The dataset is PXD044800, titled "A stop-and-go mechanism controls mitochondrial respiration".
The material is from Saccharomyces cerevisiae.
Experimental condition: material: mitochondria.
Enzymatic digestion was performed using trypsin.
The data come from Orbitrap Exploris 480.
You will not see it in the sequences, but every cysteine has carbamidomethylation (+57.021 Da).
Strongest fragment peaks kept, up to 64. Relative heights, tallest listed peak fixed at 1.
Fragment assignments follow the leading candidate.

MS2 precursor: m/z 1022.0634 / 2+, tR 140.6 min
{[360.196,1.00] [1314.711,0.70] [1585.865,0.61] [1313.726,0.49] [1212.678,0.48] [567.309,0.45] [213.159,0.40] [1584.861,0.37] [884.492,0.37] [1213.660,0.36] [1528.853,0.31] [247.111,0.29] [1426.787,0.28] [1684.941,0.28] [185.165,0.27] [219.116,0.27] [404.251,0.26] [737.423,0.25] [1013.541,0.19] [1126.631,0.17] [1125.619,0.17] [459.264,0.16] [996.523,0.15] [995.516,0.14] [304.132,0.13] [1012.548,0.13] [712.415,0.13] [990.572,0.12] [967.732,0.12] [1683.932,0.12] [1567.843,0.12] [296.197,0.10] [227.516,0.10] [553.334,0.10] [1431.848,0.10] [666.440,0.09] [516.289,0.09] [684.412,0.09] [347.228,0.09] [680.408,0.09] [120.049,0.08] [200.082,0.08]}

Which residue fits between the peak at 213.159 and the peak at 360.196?
That is a gap of 147.037, so it matches methionine (M) with oxidation (residue mass 147.035).

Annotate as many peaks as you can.
| m/z | ion |
|---|---|
| 347.228 | y3 +SLK |
| 404.251 | y4 +G |
| 567.309 | y5 +Y |
| 680.408 | y6 +I |
| 737.423 | y7 +G |
| 884.492 | y8 +F |
| 1012.548 | y9 +Q |
| 1125.619 | y10 +L |
| 1212.678 | y11 +S |
| 1313.726 | y12 +T |
| 1426.787 | y13 +L |
| 1584.861 | y15 +GT |
| 1683.932 | y16 +V |
| 213.159 | b2 +LV |
| 360.196 | b3 +M[Oxidation] |
| 459.264 | b4 +V |
| 516.289 | b5 +G |
| 995.516 | y9-NH3 |
| 1567.843 | y15-NH3 |
| 296.197 | b3-CH4SO |
| 553.334 | b6-CH4SO |
| 712.415 | b7-H2O |
| 185.165 | a2 |
| 1013.541 | parent-NH3++ |
| 219.116 | int VM[Oxidation]-CO |
| 247.111 | int VM[Oxidation] |
| 304.132 | int M[Oxidation]VG |
| 996.523 | y9-NH3 M+1 |
| 1126.631 | y10 M+1 |
| 1585.865 | y15 M+1 |

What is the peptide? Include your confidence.
LVM[Oxidation]VGTLTSLQFGIYGSLK [99%]

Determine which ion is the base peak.
m/z 360.196 is assigned as b3, that is, the first 3 residues (LVM), charge 1+.

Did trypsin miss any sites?
None.

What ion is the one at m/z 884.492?
m/z 884.492, ion y8, the last 8 residues (FGIYGSLK), charge 1+.